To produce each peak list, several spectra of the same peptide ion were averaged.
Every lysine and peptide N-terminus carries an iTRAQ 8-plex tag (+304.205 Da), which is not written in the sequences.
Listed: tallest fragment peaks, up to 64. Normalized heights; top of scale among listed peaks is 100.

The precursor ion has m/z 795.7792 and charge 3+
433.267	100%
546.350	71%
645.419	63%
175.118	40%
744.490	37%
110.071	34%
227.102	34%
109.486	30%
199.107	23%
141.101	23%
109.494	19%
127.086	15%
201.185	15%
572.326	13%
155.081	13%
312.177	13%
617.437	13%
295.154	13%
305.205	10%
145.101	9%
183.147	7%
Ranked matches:
1) QIVVLPEAGPATGFELFHR (90%)
Formula: C104[13C]7H173N28[15N]O29 | Species: Arabidopsis thaliana | Order taken from the database: L5-E15, L16-F17
Fragment matches: b1 (433.267), b2 (546.350), b3 (645.419), y1 (175.118), b4 (744.490), imm H (110.071), PE internal (227.102), PE-CO internal (199.107), GP-CO internal (127.086), y4 (572.326), GP internal (155.081), y2 (312.177), y2-NH3 (295.154), cleaved tag (305.205)

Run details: This sample is of Arabidopsis thaliana origin. Acquired with HCD fragmentation.